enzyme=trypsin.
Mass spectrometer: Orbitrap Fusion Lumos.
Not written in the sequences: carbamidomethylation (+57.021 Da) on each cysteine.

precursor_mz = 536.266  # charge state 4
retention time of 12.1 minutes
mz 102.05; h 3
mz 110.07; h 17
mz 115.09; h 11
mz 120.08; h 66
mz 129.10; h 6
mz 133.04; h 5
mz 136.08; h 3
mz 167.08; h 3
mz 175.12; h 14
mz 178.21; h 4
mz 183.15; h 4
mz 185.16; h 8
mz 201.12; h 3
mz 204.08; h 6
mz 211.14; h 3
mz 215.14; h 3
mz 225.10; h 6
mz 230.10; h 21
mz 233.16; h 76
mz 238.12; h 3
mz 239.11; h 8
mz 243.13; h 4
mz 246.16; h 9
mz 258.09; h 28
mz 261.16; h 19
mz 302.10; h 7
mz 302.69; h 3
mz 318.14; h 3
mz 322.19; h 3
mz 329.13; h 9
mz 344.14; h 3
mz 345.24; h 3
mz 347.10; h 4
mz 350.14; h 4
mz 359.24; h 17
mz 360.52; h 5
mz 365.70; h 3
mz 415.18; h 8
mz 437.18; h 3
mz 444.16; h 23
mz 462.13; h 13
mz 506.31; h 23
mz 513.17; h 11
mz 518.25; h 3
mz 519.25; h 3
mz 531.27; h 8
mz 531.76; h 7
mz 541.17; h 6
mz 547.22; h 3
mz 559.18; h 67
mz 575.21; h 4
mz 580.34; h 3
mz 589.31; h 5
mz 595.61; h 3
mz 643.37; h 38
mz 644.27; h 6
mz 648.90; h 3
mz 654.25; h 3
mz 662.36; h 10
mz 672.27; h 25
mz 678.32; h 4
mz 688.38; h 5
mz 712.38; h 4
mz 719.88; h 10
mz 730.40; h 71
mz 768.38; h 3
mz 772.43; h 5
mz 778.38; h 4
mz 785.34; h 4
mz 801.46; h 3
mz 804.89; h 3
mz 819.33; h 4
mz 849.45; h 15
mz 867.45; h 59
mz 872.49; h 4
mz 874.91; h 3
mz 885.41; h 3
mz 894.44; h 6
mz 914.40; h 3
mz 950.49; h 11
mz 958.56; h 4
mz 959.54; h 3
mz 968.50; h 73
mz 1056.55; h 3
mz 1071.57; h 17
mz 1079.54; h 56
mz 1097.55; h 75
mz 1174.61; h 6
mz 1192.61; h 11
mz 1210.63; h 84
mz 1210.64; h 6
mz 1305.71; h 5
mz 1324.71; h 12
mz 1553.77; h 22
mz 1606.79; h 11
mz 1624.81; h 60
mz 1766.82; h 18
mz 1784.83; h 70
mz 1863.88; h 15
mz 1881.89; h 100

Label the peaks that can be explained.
{"1881.89": "y16", "233.16": "a2", "1097.55": "y9", "968.50": "y8", "730.40": "y6", "1784.83": "y15", "559.18": "int PCADD", "120.08": "imm F", "1624.81": "y14", "867.45": "y7", "1079.54": "y9-18", "643.37": "y5", "258.09": "int PC", "672.27": "int PCADDL", "506.31": "y4", "444.16": "int PCAD", "1553.77": "y13", "230.10": "int PC-28", "261.16": "b2", "1766.82": "y15-18", "359.24": "y3", "110.07": "imm H", "1863.88": "y16-18", "849.45": "y7-18", "175.12": "y1", "462.13": "int CADD", "1606.79": "y14-18", "950.49": "y8-18", "1192.61": "y10-18", "719.88": "y12^2", "662.36": "y11^2", "329.13": "int PCA", "246.16": "y2", "239.11": "int TH", "415.18": "int ADDL", "531.76": "precursor-18^4", "302.10": "int ADD", "1210.64": "y10", "225.10": "int HS", "1305.71": "y11-18", "133.04": "imm C(cam)", "243.13": "int LE", "819.33": "b7", "347.10": "int CAD", "344.14": "int DDL", "365.70": "y6^2", "102.05": "imm E", "215.14": "int LE-28", "595.61": "y15^3", "768.38": "y13-18^2", "322.19": "y5^2"}

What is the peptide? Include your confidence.
LFPCADDLLETHSHFLAR
Certainty: 99%

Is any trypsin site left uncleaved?
No missed sites.

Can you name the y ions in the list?
y1, y2, y3, y4, y5, y6, y7, y8, y9, y10, y11, y12, y13, y14, y15 and y16.